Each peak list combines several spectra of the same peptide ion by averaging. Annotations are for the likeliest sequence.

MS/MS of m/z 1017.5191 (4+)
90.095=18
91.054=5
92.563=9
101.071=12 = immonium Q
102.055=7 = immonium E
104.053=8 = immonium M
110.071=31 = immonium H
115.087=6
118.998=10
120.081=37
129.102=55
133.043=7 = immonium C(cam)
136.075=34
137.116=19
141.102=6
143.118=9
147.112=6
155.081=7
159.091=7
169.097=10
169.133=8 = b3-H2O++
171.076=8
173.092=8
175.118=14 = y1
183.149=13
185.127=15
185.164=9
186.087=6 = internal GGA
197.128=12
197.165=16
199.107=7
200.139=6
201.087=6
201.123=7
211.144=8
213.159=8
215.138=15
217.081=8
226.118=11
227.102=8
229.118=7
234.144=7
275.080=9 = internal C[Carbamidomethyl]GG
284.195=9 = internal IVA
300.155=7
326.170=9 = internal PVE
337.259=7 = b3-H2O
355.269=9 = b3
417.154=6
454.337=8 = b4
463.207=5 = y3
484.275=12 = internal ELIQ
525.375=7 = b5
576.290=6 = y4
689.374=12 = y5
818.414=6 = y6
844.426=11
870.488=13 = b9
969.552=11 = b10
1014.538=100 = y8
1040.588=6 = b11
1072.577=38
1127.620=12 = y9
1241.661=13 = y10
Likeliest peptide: KIIVAC[Carbamidomethyl]GGAVATSTMAAEEIKELCQNHNIPVELIQC[Carbamidomethyl]R
Confidence: fairly high, 90%
Elemental formula: C172H292N50O55S4
Theoretical neutral mass: 4066.0472 Da
Bonds covered: 14 of 36
Species: Escherichia coli
Order not fixed by the main ion series: K1-I3, C6-A9, T12-H27, P30-V31, Q35-C36

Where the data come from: In terms of species, the sample is from Escherichia coli. Fragmentation by HCD.